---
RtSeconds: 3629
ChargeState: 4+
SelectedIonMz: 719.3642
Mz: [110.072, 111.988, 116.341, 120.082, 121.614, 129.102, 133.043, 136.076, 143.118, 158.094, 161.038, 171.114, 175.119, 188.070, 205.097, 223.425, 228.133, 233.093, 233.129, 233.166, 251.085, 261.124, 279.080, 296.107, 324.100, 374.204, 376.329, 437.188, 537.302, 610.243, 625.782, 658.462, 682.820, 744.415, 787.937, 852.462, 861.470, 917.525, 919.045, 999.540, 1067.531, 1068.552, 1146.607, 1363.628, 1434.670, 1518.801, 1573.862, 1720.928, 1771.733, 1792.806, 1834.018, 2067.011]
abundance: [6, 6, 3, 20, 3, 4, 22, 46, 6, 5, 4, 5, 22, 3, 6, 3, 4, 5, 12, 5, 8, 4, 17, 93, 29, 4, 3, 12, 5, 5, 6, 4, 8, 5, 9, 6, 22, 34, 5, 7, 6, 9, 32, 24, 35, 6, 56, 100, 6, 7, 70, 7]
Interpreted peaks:
- y1 +R, 175.119
- y8, 1067.531
- b2 +IG, 171.114
- b3 +G, 228.133
- b13, 1363.628
- b14 +A, 1434.670
- y1-NH3, 158.094
- a2, 143.118
- internal LPY, 374.204
- imm. H, 110.072
- imm. F, 120.082
- imm. Y, 136.076
Sequences that fit:
* IGGEFHLTHGEANAIM(ox)LPYIIEYNR (confidence 0.90)
Modified residues: oxidation on M16
Chemical formula: C130H196N34O38S
Precursor error: +3.7 ppm
Bond coverage: 6 of 24
Source protein: Iron-containing alcohol dehydrogenase (TPE_0336, S5ZJU8)
Location: 268-292
Order taken from the database: I1-G2, E4-N13, I15-L17, P18-N24
Likely interfering peptide: C(cam)YLFSALRPTPELSYAIR (3+, m/z 719.71): b2 324.100, y10 1146.607, y14 1573.862, y15 1720.928, y16 1834.018

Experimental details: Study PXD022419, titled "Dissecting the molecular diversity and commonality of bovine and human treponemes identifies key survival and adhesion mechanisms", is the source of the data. Peptides were generated by digestion with trypsin. Instrument | Q Exactive.